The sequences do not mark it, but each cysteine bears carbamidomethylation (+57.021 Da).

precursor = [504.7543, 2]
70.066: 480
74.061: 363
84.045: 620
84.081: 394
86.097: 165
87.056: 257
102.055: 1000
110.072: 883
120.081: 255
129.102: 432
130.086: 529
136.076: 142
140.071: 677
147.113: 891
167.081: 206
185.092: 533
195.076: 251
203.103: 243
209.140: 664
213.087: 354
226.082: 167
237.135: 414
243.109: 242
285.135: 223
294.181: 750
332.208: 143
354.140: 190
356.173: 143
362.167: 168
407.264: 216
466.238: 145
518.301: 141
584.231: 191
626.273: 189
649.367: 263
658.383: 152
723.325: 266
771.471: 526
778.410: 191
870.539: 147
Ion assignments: 74.061 immonium T, 84.045 immonium E-H2O, 84.081 immonium K-NH3, 86.097 immonium L/I, 87.056 immonium N, 102.055 a1, 120.081 immonium F, 129.102 y1-H2O, 130.086 y1-NH3, 147.113 y1, 203.103 a2, 213.087 b2-H2O, 294.181 y2, 407.264 y3, 518.301 y4-NH3, 584.231 b5-H2O, 649.367 y5, 778.410 y6
Best candidate: ETENQLFK (prob. 99%)
Modified residues: none; Chemical formula: C44H69N11O16; Monoisotopic mass: 1007.4924 Da; Intensity explained: 51%; Backbone bonds with an ion: 5 of 7; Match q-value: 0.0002; Observed mass: 1007.494 Da; Order not fixed by the main ion series: E1-T2, N4-Q5
Apparently also in the isolation window: HFAMSTNPCYQR/3 at m/z 504.56, with 285.135 b2, 356.173 b3, 466.238 y3, 626.273 y4, 723.325 y5

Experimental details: The peptides result from digestion with trypsin. How were the ions fragmented? By HCD.